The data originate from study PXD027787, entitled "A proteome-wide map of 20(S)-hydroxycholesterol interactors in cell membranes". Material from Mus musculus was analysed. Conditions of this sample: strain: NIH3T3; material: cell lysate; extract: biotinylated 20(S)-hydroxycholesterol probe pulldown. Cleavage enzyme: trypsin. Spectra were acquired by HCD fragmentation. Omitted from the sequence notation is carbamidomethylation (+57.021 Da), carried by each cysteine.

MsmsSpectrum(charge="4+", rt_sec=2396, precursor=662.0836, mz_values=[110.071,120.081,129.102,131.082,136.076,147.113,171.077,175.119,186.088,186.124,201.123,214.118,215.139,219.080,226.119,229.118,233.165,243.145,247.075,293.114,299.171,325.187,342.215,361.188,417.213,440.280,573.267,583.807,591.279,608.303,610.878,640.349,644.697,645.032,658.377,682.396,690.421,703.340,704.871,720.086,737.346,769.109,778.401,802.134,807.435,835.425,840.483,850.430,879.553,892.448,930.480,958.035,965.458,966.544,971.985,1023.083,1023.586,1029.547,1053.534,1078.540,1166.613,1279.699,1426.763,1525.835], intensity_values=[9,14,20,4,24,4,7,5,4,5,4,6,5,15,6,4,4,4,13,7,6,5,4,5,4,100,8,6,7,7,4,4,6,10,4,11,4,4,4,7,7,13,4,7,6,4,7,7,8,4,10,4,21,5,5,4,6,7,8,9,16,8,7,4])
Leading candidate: QGLYELSANNFELHVSQGNHFIK
Est. probability: 99%
PTMs: none | Calculated monoisotopic mass: 2644.3034 Da | Mass error: +0.7 ppm | Protein match: Thioredoxin domain-containing protein 5 (Txndc5, Q91W90) | Location: 175-197 | Species: Mus musculus | Observed mass: 2644.305 Da
Peaks accounted for: 147.113 y1; 930.480 y8; 1029.547 y9; 1166.613 y10; 583.807 y10 2+; 1279.699 y11; 640.349 y11 2+; 704.871 y12 2+; 778.401 y13 2+; 835.425 y14 2+; 892.448 y15 2+; 186.088 b2; 299.171 b3; 591.279 b5; 129.102 y1-H2O; 573.267 b5-H2O; 110.071 imm(H); 120.081 imm(F); 136.076 imm(Y)